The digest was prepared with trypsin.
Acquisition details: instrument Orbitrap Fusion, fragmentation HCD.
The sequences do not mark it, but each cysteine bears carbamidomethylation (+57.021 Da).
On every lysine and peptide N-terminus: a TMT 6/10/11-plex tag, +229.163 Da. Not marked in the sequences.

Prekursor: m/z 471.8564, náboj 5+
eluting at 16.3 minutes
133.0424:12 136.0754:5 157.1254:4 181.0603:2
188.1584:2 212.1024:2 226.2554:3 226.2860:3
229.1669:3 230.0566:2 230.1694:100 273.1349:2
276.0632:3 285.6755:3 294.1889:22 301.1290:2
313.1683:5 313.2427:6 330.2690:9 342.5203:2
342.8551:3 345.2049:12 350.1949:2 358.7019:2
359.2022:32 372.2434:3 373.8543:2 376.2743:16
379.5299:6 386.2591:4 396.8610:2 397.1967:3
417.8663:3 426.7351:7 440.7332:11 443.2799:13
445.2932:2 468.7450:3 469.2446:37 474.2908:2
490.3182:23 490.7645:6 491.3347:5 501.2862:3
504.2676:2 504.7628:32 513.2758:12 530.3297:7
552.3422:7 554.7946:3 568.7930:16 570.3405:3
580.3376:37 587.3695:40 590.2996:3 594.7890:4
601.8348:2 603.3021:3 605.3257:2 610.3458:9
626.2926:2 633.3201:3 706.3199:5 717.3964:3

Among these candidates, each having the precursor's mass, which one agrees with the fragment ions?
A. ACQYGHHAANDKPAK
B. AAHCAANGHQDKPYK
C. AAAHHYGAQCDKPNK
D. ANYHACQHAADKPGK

It's C: AAAHHYGAQCDKPNK. Per candidate, the matched b and y ions number 1 for A, 3 for B, 19 for C and 1 for D.

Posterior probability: 99%
Annotated peaks:
mz,ion
230.1694,tag ion
587.3695,y3
580.3376,b4
469.2446,b7(2+)
359.2022,b5(2+)
504.7628,b8(2+)
490.3182,y2
294.1889,y3(2+)
376.2743,y1
568.7930,b9(2+)
443.2799,b3
133.0424,immonium C(cam)
440.7332,b6(2+)
610.3458,y6(2+)
552.3422,a4
530.3297,y5(2+)
379.5299,b9(3+)
313.1683,b7(3+)
136.0754,immonium Y
706.3199,b11(2+)
372.2434,b2
633.3201,int(CDK)
717.3964,b5
590.2996,b12(3+)
276.0632,int(CD)
570.3405,y3-17
285.6755,y3-17(2+)
212.1024,int(PN)
301.1290,int(HY)
601.8348,y6-17(2+)
273.1349,int(HY-28)
350.1949,b5-18(2+)